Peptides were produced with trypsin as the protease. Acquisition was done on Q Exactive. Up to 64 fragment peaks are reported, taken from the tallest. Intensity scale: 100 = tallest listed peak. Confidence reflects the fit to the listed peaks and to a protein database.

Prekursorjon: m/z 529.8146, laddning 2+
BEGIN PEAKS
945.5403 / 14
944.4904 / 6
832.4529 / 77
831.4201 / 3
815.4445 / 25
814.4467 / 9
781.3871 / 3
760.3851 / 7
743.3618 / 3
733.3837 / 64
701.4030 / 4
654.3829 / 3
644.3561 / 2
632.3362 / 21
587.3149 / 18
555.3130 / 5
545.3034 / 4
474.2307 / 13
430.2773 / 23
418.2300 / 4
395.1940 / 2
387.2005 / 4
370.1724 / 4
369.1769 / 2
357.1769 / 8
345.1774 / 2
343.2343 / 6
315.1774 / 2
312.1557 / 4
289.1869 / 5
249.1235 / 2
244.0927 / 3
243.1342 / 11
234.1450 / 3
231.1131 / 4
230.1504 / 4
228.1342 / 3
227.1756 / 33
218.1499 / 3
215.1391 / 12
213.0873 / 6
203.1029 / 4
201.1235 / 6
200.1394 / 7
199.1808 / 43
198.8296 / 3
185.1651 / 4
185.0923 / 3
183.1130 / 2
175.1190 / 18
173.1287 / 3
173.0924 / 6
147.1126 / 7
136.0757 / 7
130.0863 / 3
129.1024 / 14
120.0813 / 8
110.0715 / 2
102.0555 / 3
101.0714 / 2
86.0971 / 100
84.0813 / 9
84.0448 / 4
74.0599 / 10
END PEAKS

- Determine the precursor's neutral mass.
  It is 1057.615 Da, since (m/z − 1.00728) × 2 gives that value.

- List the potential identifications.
  ILVTSDLAAR - 99%

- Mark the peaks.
  86.0971 L/I immonium, 832.4529 y8, 733.3837 y7, 199.1808 a2, 227.1756 b2, 430.2773 y4, 632.3362 y6, 175.1190 y1, 945.5403 y9, 74.0599 T immonium, 814.4467 y8-H2O, 201.1235 int VT, 545.3034 y5, 173.1287 int VT-CO, 183.1130 int VT-H2O
Probable second peptide in the scan: TKLPDVTANDLEAAK, 3+, precursor 529.29. Ions: 147.1126 y1, 218.1499 y2, 230.1504 b2, 289.1869 y3, 343.2343 b3, 418.2300 y4, 555.3130 b5, 654.3829 b6, 760.3851 y7, 831.4201 y8